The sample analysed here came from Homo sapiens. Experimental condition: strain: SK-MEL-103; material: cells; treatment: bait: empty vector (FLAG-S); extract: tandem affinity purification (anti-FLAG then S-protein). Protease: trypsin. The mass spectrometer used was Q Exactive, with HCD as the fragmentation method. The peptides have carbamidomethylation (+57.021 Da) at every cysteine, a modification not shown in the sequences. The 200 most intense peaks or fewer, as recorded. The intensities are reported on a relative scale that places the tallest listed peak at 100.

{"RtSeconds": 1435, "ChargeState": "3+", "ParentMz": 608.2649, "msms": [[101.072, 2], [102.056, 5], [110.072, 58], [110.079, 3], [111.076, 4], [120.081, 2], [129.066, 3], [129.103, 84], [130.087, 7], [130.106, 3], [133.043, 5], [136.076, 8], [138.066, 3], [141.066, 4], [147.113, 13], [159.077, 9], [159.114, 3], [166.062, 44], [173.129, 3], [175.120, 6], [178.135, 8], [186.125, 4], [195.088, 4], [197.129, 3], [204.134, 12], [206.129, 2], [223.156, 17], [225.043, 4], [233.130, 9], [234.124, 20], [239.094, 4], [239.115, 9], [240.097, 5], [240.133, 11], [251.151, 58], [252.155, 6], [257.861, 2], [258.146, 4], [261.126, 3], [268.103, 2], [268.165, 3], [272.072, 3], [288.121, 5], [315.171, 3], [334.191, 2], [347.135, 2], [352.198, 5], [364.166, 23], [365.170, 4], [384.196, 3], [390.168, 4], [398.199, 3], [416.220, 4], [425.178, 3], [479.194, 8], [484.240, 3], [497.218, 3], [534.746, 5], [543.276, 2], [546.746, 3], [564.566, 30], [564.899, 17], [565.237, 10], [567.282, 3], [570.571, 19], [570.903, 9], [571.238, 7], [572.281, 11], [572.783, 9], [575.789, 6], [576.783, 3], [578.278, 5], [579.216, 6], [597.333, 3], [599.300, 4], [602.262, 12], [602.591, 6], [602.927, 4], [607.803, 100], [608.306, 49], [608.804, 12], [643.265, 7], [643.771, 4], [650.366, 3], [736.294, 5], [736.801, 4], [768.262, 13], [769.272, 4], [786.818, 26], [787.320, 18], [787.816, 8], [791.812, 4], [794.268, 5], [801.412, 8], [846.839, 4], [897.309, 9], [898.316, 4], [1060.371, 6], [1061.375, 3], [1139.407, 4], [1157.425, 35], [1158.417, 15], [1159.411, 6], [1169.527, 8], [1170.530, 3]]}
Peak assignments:
y1: 147.113
y2: 204.134
y3: 364.166
y4: 479.194
y4²⁺: 240.097
y6: 768.262
y7: 897.309
y8: 1060.371
y9: 1157.425
y9²⁺: 579.216
y10²⁺: 643.265
y12²⁺: 736.294
y13²⁺: 786.818
y14³⁺: 570.571
b2: 251.151
b3: 352.198
y1-H2O: 129.103
y1-NH3: 130.087
y2-H2O: 186.125
y3-NH3: 347.135
y9-H2O: 1139.407
y14-NH3²⁺: 846.839
b3-H2O: 334.191
a2: 223.156
prec-H2O³⁺: 602.262
int(TG-H2O): 141.066
int(TG): 159.077
int(PY-CO): 233.130
int(HT): 239.115
int(EK-H2O): 240.133
int(EK): 258.146
int(PY): 261.126
int(TGE): 288.121
int(PYE): 390.168
int(HTGE): 425.178
int(PYECED): 794.268
imm(E): 102.056
imm(H): 110.072
imm(C(cam)): 133.043
imm(Y): 136.076
imm(H) iso1: 111.076
y1-H2O iso1: 130.106
b2 iso1: 252.155
y3 iso1: 365.170
y14³⁺ iso1: 570.903
y14³⁺ iso2: 571.238
prec-H2O³⁺ iso1: 602.591
prec-H2O³⁺ iso2: 602.927
y10²⁺ iso1: 643.771
y12²⁺ iso1: 736.801
y6 iso1: 769.272
y13²⁺ iso1: 787.320
y13²⁺ iso2: 787.816
y7 iso1: 898.316
y8 iso1: 1061.375
Call: IHTGEKPYECEDCGK, probable
Mods: only the fixed ones
Calculated monoisotopic mass: 1821.7662 Da
Precursor error: +3.7 ppm
Explained intensity: 57%
Residues whose order the peaks leave open: G4-E5, C10-E11